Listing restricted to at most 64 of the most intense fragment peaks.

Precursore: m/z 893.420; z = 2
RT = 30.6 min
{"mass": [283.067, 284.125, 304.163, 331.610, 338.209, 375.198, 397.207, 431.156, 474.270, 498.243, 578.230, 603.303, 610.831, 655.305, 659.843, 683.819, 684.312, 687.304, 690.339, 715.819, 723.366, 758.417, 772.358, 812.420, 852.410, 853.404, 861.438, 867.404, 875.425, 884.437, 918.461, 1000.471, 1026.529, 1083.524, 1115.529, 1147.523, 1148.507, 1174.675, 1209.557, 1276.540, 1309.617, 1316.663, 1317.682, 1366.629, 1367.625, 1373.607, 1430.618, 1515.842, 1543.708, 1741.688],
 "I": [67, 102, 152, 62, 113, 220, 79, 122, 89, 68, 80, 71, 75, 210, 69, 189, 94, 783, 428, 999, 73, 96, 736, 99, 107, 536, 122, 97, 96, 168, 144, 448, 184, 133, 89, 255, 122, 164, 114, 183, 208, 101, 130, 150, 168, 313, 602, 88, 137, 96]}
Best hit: EILGPEM[+15.9949]FYSEVAER
Match confidence: 99%
Elemental formula: C79H120N18O27S; Monoisotopic mass: 1784.8291 Da; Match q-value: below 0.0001
Annotated peaks: internal-GPE 284.125, y(2) 304.163, b(3)-H2O 338.209, y(3) 375.198, internal-LGPE 397.207, internal-GPEM[+15.9949] 431.156, y(4) 474.270, y(5) 603.303, y(11)-CH4SO 2+ 655.305, y(12)-CH4SO 2+ 683.819, y(11) 2+ 687.304, y(6) 690.339, y(12) 2+ 715.819, y(13) 2+ 772.358, y(7) 853.404, y(8) 1000.471, y(9) 1147.523, y(10) 1276.540, y(12)-CH4SO 1366.629, y(12)-CH4SO isotope 1367.625, y(11) 1373.607, y(12) 1430.618, y(13) 1543.708

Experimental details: The specimen is from Myxococcus xanthus DK 1622. Recorded for this sample: strain: DK1622 background; material: cells. Digestion protease: trypsin. Recorded with HCD fragmentation (instrument: Orbitrap Exploris 480).